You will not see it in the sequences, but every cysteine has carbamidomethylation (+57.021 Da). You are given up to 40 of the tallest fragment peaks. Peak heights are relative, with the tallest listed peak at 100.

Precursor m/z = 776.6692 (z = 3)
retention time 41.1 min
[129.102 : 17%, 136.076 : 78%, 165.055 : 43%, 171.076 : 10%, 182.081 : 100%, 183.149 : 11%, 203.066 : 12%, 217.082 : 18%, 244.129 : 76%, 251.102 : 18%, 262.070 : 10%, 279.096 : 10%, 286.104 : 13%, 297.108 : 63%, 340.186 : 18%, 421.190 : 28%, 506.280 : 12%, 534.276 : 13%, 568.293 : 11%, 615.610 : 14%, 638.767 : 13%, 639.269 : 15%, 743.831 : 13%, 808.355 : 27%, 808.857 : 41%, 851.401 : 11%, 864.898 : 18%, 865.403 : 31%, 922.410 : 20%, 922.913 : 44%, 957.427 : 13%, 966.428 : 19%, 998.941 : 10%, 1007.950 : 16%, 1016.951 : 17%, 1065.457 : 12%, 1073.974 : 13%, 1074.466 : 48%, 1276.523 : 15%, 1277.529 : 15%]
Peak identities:
182.081: y(1)
136.076: immonium Y
297.108: y(2)
808.857: b(13)²⁺+i
865.403: b(14)²⁺+i
808.355: b(13)²⁺
922.410: b(15)²⁺
217.082: internal TD
340.186: internal PIE
864.898: b(14)²⁺
639.269: b(10)²⁺+i
1277.529: b(10)+i
1276.523: b(10)
743.831: b(12)²⁺
638.767: b(10)²⁺
1073.974: b(18)²⁺
203.066: b(2)
1065.457: b(18)-NH3²⁺
279.096: y(2)-H2O
Sequence: DSDEKCEKHFPIEIDSTDY (90%)
PTMs: only the fixed ones; Calculated mass: 2326.9900 Da; Precursor error: -1.8 ppm; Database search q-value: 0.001; From protein: Small ribosomal subunit protein mS35 (MRPS35, P82673); Position in protein: 138-156; Species: Homo sapiens; Neutral mass: 2326.986 Da; Order taken from the database: D1-S2, D3-F10, P11-I12, S16-T17

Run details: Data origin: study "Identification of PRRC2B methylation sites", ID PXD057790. Organism: Homo sapiens. Recorded for this sample: strain: HEK 293T; extract: chymotrypsin digest. Protease used: chymotrypsin. Measured on Q Exactive (HCD).